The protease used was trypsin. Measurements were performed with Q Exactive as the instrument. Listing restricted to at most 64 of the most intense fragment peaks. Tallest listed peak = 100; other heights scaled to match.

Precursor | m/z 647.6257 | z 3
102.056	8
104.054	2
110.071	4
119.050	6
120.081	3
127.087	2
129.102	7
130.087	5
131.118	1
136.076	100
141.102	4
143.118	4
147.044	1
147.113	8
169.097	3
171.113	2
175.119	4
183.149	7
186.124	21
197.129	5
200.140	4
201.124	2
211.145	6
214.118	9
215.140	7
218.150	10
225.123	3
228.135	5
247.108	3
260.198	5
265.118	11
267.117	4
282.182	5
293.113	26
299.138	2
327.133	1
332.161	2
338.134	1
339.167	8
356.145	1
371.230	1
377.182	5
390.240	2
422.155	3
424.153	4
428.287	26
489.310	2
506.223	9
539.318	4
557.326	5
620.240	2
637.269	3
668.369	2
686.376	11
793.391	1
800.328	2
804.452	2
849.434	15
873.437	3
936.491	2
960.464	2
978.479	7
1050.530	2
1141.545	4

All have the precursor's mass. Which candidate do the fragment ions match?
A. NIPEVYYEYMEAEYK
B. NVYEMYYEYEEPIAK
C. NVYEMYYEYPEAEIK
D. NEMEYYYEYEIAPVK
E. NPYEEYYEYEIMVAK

Candidate B: NVYEMYYEYEEPIAK. b and y ions that find a matching peak: 2 for A, 13 for B, 11 for C, 1 for D and 2 for E.

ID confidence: confident, 99%
Annotated peaks:
| m/z | ion |
|---|---|
| 136.076 | immonium Y |
| 428.287 | y4 |
| 293.113 | YE internal |
| 186.124 | a2 |
| 849.434 | y7 |
| 265.118 | YE-CO internal |
| 686.376 | y6 |
| 218.150 | y2 |
| 214.118 | b2 |
| 506.223 | b4 |
| 147.113 | y1 |
| 102.056 | immonium E |
| 129.102 | y1-H2O |
| 183.149 | PI-CO internal |
| 978.479 | y8 |
| 211.145 | PI internal |
| 557.326 | y5 |
| 282.182 | PIA internal |
| 130.087 | y1-NH3 |
| 377.182 | b3 |
| 424.153 | YEM internal |
| 539.318 | y5-H2O |
| 1141.545 | y9 |
| 200.140 | y2-H2O |
| 422.155 | EYE internal |
| 637.269 | b5 |
| 201.124 | y2-NH3 |
| 800.328 | b6 |
| 299.138 | YY-CO internal |
| 668.369 | y6-H2O |
| 104.054 | immonium M |
| 960.464 | y8-H2O |
| 620.240 | b5-NH3 |
| 327.133 | YY internal |
| 356.145 | EEP internal |
| 338.134 | EEP-H2O internal |